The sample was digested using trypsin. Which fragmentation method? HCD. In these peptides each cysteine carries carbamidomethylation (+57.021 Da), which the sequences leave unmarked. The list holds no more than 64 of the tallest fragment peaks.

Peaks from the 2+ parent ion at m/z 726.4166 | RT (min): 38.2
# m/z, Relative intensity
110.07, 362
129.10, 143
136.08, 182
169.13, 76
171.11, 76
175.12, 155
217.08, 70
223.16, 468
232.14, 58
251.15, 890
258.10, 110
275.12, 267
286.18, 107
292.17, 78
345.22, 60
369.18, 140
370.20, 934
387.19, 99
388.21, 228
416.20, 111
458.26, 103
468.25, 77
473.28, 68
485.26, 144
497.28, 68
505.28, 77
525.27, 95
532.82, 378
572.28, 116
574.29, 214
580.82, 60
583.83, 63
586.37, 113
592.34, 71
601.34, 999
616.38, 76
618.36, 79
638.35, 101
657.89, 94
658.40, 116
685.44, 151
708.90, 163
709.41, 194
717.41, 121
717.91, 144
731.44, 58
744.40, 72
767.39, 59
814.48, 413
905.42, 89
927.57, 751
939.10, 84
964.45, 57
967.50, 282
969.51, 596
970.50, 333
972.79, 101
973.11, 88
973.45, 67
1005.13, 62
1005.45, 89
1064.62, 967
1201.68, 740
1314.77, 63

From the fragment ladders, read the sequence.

The precursor at m/z 726.4166 with charge 2+ has a neutral mass of 1450.819 Da.

y series read C-terminus first; origin at water plus a proton (19.018):
y1 175.12: +156.10 = R
y2 232.14: +57.02 = G
y3 345.22: +113.08 = L/I
y4 473.28: +128.06 = Q
y5 586.37: +113.09 = L/I
y6 685.44: +99.07 = V
y7 814.48: +129.04 = E
y8 927.57: +113.09 = L/I
y9 1064.62: +137.05 = H
y10 1201.68: +137.06 = H
y11 1314.77: +113.09 = L/I
From the end of the y ladder to the whole peptide (MH+): 137.06 = H

With a proton (1.007) as the starting point, the b ladder from the N-terminus reads:
b2 251.15: +250.14 = possibly H + L/I
b3 388.21: +137.06 = H
b4 525.27: +137.06 = H
b5 638.35: +113.08 = L/I
b6 767.39: +129.04 = E

The peptide assignment is HLHHLEVLQLGR, for which the calculated mass is 1450.816 Da. The ladders do not distinguish L from I.

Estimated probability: 99%
Interpreted peaks: Imm-H = 110.07 | internal-LG = 171.11 | y1+ = 175.12 | a2+ = 223.16 | y2+ = 232.14 | b2+ = 251.15 | internal-HH = 275.12 | y3+ = 345.22 | b3-H2O+ = 370.20 | b3+ = 388.21 | y4+ = 473.28 | a4+ = 497.28 | b4+ = 525.27 | y9++ = 532.82 | y5+ = 586.37 | y10-H2O++ = 592.34 | y10++ = 601.34 | b5+ = 638.35 | y11++ = 657.89 | y11++ isotope = 658.40 | y6+ = 685.44 | precursor-H2O++ = 717.41 | precursor-H2O++ isotope = 717.91 | b6+ = 767.39 | y7+ = 814.48 | y8+ = 927.57 | y9+ = 1064.62 | y10+ = 1201.68 | y11+ = 1314.77